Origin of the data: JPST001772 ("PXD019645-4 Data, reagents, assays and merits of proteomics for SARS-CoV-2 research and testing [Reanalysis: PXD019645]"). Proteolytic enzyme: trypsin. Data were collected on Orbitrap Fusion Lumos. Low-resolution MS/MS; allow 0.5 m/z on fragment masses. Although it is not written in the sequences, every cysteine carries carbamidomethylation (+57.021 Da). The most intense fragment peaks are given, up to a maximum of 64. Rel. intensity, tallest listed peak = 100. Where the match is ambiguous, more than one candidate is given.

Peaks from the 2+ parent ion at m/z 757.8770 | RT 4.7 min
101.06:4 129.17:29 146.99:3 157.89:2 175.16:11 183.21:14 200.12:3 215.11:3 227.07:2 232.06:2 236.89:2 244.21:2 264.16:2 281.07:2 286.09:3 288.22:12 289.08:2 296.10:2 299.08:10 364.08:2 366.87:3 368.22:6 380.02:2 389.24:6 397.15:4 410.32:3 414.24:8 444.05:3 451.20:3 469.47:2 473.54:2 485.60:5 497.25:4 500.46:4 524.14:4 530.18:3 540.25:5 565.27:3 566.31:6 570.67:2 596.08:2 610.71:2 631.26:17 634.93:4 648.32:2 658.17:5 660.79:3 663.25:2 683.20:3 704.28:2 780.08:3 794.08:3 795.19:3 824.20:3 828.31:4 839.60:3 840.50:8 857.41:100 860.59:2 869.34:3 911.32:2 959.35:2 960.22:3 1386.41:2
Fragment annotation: 175.16 is y1, 288.22 is y2, 389.24 is y3, 631.26 is y5, 857.41 is y7, 200.12 is b2, 299.08 is b3, 414.24 is b4, 840.50 is y7-NH3, 183.21 is b2-NH3, 397.15 is b4-NH3, 101.06 is a1
ID: KAVDEDPENQTLR
Match confidence: confident
Modified residues: none
Mass error: +1.4 ppm
Bond coverage: 8 of 12
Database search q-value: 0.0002
Residues whose order the peaks leave open: K1-A2, E5-D6, P7-E8, N9-Q10